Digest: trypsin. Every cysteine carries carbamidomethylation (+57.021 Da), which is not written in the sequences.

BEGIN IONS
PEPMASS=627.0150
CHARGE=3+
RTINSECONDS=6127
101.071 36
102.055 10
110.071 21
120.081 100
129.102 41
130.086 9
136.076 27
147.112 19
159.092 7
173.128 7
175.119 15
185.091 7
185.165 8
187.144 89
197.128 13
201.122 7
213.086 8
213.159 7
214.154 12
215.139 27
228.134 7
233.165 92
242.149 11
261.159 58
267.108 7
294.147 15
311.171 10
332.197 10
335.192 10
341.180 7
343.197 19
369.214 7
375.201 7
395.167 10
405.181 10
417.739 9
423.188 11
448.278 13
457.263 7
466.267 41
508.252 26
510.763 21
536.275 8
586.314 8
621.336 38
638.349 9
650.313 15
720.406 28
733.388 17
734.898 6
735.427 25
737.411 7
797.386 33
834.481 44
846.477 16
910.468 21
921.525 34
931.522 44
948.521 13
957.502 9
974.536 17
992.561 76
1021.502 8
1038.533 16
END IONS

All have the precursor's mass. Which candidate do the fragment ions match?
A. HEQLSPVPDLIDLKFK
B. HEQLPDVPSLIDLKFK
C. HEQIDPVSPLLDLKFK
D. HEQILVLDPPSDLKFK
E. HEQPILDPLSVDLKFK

HEQILVLDPPSDLKFK, option D.

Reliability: 99%
Identified fragments: 147.112 [y1+] | 737.411 [y6+] | 369.214 [y6++] | 834.481 [y7+] | 417.739 [y7++] | 931.522 [y8+] | 466.267 [y8++] | 267.108 [b2+] | 395.167 [b3+] | 508.252 [b4+] | 621.336 [b5+] | 311.171 [b5++] | 720.406 [b6+] | 948.521 [b8+] | 129.102 [y1-H2O+] | 130.086 [y1-NH3+] | 457.263 [y8-H2O++] | 638.349 [internal PPSDLK] | 101.071 [imm. Q] | 102.055 [imm. E] | 110.071 [imm. H] | 120.081 [imm. F]
Probable second peptide in the scan: FLASVSTVLTSK (2+), giving 261.159 [b2+] | 332.197 [b3+] | 335.192 [y3+] | 448.278 [y4+] | 735.427 [y7+] | 921.525 [y9+] | 992.561 [y10+]